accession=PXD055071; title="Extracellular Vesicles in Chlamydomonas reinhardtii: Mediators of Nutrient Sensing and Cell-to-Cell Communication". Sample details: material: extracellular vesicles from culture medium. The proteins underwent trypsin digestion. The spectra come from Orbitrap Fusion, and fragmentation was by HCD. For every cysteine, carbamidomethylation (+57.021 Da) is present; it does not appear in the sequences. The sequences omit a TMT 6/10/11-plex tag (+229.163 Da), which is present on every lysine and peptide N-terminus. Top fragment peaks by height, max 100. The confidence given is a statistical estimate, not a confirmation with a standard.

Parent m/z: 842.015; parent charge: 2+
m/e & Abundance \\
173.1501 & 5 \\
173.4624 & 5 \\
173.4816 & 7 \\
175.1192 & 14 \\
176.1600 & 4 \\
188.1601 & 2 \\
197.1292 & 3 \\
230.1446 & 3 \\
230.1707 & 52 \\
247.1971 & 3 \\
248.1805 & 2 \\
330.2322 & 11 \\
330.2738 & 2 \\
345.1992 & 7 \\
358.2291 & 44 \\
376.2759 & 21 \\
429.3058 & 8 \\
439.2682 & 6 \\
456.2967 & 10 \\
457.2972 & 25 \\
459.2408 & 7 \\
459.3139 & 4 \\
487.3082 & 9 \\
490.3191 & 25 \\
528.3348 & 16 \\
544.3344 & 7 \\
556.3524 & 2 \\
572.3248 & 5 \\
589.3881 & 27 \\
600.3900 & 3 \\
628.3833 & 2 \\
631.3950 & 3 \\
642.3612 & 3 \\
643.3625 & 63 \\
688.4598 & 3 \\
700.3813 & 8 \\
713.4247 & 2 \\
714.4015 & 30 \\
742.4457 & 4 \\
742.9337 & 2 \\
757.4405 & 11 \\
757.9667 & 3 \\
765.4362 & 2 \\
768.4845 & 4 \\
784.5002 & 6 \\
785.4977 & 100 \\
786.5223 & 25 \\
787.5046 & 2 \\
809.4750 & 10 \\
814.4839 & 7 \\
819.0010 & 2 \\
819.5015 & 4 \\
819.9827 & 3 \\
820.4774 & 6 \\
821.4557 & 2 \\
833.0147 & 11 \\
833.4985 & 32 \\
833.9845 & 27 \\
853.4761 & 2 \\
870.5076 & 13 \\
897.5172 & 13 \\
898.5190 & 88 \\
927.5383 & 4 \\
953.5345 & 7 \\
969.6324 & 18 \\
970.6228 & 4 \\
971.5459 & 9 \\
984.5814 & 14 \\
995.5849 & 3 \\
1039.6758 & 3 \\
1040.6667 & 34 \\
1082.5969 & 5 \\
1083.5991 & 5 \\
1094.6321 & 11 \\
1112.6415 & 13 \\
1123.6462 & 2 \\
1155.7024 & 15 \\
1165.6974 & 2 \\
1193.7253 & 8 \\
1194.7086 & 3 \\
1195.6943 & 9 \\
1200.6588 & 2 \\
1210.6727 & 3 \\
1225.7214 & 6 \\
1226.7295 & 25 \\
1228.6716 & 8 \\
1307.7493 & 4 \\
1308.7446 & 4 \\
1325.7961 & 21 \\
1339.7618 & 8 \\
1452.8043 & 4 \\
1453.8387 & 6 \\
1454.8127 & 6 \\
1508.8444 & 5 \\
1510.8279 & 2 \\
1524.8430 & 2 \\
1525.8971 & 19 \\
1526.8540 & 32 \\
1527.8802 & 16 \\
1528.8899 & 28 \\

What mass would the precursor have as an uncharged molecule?
M = (m/z − 1.00728) × 2 = 1682.015 Da.

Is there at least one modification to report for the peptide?
No modifications to list.

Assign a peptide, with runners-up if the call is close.
QVADAALPVVNK - 99%

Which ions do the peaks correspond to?
197.13	internal PV
230.17	tag ion
330.23	a1
358.23	b1
376.28	y1
429.31	a2
457.30	b2
490.32	y2
528.33	b3
589.39	y3
643.36	b4
688.46	y4
714.40	b5
768.48	y5-17
833.01	p-18^2
833.50	p-17^2
898.52	b7
969.63	y7
995.58	b8
1040.67	y8
1094.63	b9
1155.70	y9
1193.73	b10
1226.73	y10
1307.75	b11
1308.74	b11 iso1
1325.80	y11